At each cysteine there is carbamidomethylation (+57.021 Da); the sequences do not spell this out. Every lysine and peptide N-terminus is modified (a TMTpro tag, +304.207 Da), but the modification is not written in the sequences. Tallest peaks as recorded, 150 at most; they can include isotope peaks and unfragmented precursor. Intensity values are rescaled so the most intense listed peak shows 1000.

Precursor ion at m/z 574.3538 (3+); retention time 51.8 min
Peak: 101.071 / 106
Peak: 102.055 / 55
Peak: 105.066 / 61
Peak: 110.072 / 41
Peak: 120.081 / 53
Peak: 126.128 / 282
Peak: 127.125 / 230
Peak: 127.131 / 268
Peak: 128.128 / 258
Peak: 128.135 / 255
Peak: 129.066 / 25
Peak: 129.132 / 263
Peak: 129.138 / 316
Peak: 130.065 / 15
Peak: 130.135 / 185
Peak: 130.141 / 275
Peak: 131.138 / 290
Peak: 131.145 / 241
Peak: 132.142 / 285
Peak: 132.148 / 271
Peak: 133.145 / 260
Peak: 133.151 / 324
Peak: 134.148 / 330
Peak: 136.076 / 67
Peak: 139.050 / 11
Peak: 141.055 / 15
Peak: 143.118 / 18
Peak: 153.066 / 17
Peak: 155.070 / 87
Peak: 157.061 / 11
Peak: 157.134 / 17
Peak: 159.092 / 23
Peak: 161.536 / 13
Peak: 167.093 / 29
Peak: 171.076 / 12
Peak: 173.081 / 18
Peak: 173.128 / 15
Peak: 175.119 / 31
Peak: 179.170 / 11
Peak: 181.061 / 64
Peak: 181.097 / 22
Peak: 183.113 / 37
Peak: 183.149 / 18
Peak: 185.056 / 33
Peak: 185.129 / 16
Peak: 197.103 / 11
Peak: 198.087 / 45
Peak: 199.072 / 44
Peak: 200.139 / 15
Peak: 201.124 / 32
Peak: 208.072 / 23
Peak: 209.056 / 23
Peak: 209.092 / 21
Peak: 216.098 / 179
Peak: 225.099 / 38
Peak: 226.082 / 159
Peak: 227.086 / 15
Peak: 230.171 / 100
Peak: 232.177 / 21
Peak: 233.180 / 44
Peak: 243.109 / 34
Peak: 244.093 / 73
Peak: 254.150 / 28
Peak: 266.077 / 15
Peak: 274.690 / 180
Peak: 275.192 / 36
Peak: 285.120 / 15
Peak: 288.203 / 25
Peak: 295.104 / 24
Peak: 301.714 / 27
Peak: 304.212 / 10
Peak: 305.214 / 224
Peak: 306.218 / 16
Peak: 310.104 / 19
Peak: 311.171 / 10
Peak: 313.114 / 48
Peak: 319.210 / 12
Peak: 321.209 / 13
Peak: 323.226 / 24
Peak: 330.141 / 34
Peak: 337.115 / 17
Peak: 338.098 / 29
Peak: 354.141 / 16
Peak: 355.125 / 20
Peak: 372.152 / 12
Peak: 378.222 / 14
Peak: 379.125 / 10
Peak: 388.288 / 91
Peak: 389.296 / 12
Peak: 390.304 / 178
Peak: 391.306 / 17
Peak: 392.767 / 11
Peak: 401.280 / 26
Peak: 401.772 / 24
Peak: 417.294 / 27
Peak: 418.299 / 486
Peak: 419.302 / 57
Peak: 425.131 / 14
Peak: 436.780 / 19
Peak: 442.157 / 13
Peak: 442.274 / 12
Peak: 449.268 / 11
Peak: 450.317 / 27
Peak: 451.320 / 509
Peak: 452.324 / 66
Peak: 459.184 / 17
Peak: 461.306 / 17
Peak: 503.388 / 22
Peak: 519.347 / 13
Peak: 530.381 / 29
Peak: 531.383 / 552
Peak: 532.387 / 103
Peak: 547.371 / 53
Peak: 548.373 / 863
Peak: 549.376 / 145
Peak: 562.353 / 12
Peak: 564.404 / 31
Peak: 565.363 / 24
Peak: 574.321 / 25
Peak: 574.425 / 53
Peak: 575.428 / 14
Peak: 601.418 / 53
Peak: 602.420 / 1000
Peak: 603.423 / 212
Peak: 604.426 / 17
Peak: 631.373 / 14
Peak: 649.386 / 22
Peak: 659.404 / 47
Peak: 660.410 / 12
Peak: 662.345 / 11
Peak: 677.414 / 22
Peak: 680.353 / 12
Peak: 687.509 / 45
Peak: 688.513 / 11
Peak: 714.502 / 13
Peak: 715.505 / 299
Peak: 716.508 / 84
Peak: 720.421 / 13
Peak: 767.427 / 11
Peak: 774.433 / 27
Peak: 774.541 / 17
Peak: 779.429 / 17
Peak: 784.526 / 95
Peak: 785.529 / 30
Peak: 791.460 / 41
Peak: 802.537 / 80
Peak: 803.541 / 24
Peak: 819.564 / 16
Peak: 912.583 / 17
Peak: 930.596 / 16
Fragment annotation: 451.32 y1 +K, 548.37 y2 +P, 274.69 y2++, 677.41 y3 +E, 791.46 y4 +N, 418.30 b1 +I, 531.38 b2 +L, 602.42 b3 +A, 715.51 b4 +L, 802.54 b5 +S, 930.60 b6 +Q, 659.40 y3-H2O, 774.43 y4-NH3, 784.53 b5-H2O, 912.58 b6-H2O, 390.30 a1, 503.39 a2, 687.51 a4, 774.54 a5, 157.13 internal LA-CO, 173.13 internal LS-CO, 183.11 internal LS-H2O, 185.13 internal LA, 198.09 internal SQ-H2O, 201.12 internal LS, 216.10 internal SQ, 226.08 internal NE-H2O, 243.11 internal QN, 244.09 internal NE, 330.14 internal SQN, 354.14 internal QNE-H2O, 372.15 internal QNE, 459.18 internal SQNE, 101.07 imm Q, 102.06 imm E, 305.21 whole tag, 126.13 tag reporter, 127.13 tag reporter, 127.13 tag reporter, 128.13 tag reporter, 128.14 tag reporter, 129.13 tag reporter, 129.14 tag reporter, 130.14 tag reporter, 130.14 tag reporter, 131.14 tag reporter, 131.15 tag reporter, 132.14 tag reporter, 132.15 tag reporter, 133.15 tag reporter, 133.15 tag reporter, 134.15 tag reporter, 227.09 internal NE-H2O M+1, 275.19 y2++ M+1, 306.22 whole tag M+1, 391.31 a1 M+1, 419.30 b1 M+1, 452.32 y1 M+1, 532.39 b2 M+1, 549.38 y2 M+1, 603.42 b3 M+1, 604.43 b3 M+2, 660.41 y3-H2O M+1, 688.51 a4 M+1, 716.51 b4 M+1, 785.53 b5-H2O M+1, 803.54 b5 M+1
Best candidate: ILALSQNEPK - 99%
Mods: only the fixed ones
Elemental formula: C65[13C]14H135N15[15N]4O22
Theoretical neutral mass: 1720.0380 Da
Intensity explained: 83%
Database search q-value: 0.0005
Source protein: Soluble lamin-associated protein of 75 kDa (FAM169A, Q9Y6X4)
Residues: 265-274
Taxon: Homo sapiens
Observed mass: 1720.040 Da
Stretches of unproven order: none

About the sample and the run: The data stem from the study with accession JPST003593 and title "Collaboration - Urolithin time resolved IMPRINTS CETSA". The sample is from Homo sapiens. Sample conditions: strain: HEK293; material: cells; fraction: 18. Digestion of the proteins employed trypsin. These are HCD spectra acquired on Q Exactive.